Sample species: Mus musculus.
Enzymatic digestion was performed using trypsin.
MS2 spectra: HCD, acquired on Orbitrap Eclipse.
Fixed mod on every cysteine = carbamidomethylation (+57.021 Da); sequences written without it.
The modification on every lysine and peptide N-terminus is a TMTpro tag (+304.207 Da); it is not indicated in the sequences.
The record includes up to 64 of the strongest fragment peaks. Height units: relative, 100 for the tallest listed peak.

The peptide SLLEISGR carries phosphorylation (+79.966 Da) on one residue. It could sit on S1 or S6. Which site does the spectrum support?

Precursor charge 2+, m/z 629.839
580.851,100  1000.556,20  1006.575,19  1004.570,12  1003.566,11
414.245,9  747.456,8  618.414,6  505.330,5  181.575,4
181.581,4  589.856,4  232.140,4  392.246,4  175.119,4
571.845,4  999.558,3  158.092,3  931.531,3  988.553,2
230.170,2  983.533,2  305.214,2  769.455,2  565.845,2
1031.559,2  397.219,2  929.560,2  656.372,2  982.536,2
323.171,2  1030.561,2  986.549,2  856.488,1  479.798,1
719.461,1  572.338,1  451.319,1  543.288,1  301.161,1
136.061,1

The modified residue is S6: SLLEIS(ph)GR. With the modification on S6 there is a fit to b2 at 505.330, b3 at 618.414 and b4 at 747.456; with it on S1 there is not.

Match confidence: 0.99
Explained peaks: 158.092 (y1-NH3), 175.119 (y1), 232.140 (y2), 301.161 (y3-H3PO4), 305.214 (tag ion), 392.246 (b1), 414.245 (y4-H3PO4), 505.330 (b2), 543.288 (y5-H3PO4), 580.851 (precursor-H3PO4++), 618.414 (b3), 656.372 (y6-H3PO4), 719.461 (a4), 747.456 (b4), 769.455 (y7-H3PO4), 929.560 (b6-H3PO4)